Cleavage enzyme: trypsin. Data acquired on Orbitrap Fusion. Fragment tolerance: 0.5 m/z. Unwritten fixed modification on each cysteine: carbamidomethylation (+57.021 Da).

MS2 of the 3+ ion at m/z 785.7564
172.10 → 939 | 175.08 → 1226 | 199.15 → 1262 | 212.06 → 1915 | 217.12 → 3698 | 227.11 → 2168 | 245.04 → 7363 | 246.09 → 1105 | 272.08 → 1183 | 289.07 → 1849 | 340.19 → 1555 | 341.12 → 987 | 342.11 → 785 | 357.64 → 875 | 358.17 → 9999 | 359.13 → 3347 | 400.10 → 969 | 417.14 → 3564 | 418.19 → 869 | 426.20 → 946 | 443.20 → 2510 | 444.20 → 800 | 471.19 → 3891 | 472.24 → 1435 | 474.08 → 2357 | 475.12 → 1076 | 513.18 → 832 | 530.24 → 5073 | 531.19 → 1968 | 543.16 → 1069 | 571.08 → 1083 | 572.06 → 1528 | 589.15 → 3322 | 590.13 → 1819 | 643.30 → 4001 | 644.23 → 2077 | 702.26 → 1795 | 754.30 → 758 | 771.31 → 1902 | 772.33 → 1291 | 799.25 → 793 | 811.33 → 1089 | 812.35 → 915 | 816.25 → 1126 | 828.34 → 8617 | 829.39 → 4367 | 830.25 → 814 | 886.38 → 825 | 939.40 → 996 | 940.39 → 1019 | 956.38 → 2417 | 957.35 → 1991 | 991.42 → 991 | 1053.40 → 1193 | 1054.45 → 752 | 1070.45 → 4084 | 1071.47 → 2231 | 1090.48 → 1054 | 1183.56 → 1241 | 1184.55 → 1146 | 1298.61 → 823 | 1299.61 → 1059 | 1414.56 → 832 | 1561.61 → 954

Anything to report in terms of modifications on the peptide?
No, there is none to report.

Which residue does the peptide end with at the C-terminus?
Arginine, R.

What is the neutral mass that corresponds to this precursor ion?
Subtract 1.00728 from the m/z and multiply the result by 3: 2354.247 Da.

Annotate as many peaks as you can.
358.17  b3
828.34  y7
245.04  b2
530.24  y4
829.39  y7 M+1
1070.45  y9
643.30  y5
471.19  b4
217.12  a2
417.14  y3
359.13  b3 M+1
443.20  a4
956.38  y8
1071.47  y9 M+1
644.23  y5 M+1
531.19  y4 M+1
771.31  y6
289.07  y2
340.19  b3-H2O
472.24  b4 M+1
1183.56  y10
175.08  y1
1053.40  y9-NH3
272.08  y2-NH3
1184.55  y10 M+1
811.33  y7-NH3
939.40  y8-NH3
400.10  y3-NH3
418.19  y3 M+1
513.18  y4-NH3
886.38  y15++
1298.61  y11
754.30  y6-NH3
1054.45  y9-NH3 M+1

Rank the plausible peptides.
MLIIIPNFDDLNQGQLLQNR
P(correct): 99%
Lower-ranked matches: none

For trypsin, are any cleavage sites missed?
No.

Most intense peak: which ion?
It is b3 at m/z 358.17: the first 3 residues (MLI), charge 1+.

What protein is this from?
Chromophore lyase CpcS/CpeS 1 (cpcS1, Q10ZK3), residues 86 to 105.

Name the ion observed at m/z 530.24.
m/z 530.24 is identified as y4, representing the last 4 residues (LQNR), charge 1+.